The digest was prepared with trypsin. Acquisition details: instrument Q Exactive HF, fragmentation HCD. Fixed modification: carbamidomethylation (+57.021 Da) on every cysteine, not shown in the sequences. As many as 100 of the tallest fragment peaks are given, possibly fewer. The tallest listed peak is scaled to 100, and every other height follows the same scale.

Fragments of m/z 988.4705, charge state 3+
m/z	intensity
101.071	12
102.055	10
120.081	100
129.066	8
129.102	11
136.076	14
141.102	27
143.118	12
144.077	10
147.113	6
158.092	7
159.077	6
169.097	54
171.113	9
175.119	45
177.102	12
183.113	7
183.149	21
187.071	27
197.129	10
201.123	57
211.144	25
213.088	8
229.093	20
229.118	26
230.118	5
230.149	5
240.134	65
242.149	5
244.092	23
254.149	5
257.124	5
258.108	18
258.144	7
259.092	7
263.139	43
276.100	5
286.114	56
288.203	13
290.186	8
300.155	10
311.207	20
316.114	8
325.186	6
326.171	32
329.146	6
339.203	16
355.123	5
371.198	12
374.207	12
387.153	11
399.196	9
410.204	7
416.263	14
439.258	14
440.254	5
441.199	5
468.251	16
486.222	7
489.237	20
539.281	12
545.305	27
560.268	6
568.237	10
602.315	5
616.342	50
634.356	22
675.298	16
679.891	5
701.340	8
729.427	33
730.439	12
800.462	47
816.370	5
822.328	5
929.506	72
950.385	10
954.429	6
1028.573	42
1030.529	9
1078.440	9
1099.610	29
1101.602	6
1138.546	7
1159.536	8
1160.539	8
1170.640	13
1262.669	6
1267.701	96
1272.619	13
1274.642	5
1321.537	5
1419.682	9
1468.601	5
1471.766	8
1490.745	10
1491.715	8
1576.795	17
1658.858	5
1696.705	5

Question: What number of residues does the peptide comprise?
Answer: Number of residues: 27.

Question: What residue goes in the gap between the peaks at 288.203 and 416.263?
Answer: The gap comes to 128.060. The residue that fits is glutamine (Q), residue mass 128.059.

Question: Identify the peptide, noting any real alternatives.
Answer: DIPLYDADM[+15.9949]QQGEGFPAAVEAIAEQIR
Posterior probability: 99%
Other contenders: -

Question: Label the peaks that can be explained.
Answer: 175.12 [y1], 288.20 [y2], 416.26 [y3], 545.31 [y4], 616.34 [y5], 729.43 [y6], 800.46 [y7], 929.51 [y8], 1028.57 [y9], 1099.61 [y10], 1170.64 [y11], 1267.70 [y12], 634.36 [y12++], 229.12 [b2], 326.17 [b3], 439.26 [b4], 602.32 [b5], 1696.71 [b15], 158.09 [y1-NH3], 201.12 [a2], 141.10 [int(PA-CO)], 143.12 [int(AV-CO)], 159.08 [int(DA-CO)], 169.10 [int(PA)], 171.11 [int(AV)], 183.15 [int(IP-CO)], 187.07 [int(DA)], 211.14 [int(IP)], 240.13 [int(PAA)], 242.15 [int(QI)], 244.09 [int(GEG)], 257.12 [int(QQ)], 258.11 [int(EQ)], 276.10 [int(M[+15.9949]Q)], 300.16 [int(AVE)], 329.15 [int(AEQ)], 339.20 [int(PAAV)], 374.21 [int(PLY)], 489.24 [int(PLYD)], 539.28 [int(PAAVEA)], 560.27 [int(PLYDA)], 675.30 [int(PLYDAD)], 101.07 [immonium Q], 102.06 [immonium E], 120.08 [immonium F], 136.08 [immonium Y]

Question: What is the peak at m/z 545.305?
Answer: Assignment for m/z 545.305: y4, i.e. the last 4 residues (EQIR), charge 1+.